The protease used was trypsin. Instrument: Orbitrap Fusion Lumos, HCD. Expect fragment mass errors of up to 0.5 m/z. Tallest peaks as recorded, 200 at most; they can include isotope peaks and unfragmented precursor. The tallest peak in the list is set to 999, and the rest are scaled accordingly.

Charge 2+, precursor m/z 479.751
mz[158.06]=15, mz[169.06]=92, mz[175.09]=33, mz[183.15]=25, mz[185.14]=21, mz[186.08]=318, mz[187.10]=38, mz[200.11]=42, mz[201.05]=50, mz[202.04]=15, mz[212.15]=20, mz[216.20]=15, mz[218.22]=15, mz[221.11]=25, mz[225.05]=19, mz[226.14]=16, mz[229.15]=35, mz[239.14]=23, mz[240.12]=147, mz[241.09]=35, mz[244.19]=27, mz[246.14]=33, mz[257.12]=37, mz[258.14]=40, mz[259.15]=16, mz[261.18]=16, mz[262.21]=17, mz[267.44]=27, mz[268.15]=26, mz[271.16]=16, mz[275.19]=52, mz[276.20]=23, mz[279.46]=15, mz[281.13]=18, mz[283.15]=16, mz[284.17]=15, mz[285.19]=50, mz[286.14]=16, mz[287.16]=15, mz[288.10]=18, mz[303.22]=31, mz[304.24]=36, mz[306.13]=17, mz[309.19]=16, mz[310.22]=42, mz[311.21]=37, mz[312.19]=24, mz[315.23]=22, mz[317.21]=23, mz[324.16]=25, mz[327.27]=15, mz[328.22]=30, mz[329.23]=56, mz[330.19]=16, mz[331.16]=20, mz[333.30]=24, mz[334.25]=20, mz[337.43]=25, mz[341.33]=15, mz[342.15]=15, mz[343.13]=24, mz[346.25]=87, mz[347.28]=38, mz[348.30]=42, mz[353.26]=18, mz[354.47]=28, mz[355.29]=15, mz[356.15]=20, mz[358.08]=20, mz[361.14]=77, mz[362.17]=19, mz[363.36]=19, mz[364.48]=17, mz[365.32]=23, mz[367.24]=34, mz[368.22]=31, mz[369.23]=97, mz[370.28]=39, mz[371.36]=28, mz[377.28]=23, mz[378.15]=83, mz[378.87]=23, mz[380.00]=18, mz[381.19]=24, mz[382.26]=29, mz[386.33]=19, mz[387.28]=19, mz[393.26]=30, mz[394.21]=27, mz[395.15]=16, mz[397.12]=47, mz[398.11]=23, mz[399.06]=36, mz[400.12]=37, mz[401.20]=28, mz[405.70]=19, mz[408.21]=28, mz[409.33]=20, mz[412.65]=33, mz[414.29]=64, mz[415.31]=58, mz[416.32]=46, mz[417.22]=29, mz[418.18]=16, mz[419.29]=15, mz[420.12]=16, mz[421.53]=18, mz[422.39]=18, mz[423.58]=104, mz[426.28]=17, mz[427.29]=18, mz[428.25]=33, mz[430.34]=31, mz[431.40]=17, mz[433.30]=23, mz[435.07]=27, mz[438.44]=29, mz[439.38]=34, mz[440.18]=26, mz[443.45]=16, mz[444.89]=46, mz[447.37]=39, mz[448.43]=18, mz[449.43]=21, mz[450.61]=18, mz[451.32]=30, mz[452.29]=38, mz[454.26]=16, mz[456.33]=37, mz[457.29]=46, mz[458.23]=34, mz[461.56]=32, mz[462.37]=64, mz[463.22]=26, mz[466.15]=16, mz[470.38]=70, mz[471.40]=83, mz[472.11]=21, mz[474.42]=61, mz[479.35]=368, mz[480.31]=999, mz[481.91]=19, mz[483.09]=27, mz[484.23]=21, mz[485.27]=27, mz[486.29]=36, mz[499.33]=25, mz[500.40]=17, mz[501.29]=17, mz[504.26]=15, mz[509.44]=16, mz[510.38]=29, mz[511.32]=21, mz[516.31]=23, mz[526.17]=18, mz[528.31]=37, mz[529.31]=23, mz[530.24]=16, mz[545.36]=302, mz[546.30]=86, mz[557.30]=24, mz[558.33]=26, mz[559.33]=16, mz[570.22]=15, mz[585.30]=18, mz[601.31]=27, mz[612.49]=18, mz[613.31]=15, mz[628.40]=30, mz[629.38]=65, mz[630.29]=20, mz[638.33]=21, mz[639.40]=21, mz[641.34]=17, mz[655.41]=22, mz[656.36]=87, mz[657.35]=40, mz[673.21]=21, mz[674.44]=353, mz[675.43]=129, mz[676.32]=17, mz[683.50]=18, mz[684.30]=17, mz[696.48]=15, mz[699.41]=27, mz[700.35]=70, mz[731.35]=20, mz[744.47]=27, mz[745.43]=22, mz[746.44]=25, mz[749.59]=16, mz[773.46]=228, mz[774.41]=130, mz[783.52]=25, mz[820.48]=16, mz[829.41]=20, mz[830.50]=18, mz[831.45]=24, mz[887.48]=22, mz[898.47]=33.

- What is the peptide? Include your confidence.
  {"ANVEAQAQK": "99%"}

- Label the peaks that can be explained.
  169.06: b2-NH3+ | 186.08: b2+ | 268.15: b3-NH3+ | 275.19: y2+ | 285.19: b3+ | 328.22: y3-H2O+ | 346.25: y3+ | 414.29: b4+ | 474.42: y4+ | 485.27: b5+ | 528.31: y5-NH3+ | 545.36: y5+ | 546.30: y5+ isotope | 656.36: y6-H2O+ or a7+ | 674.44: y6+ | 675.43: y6+ isotope | 773.46: y7+ | 774.41: y7+ isotope | 887.48: y8+

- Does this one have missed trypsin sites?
  It has none.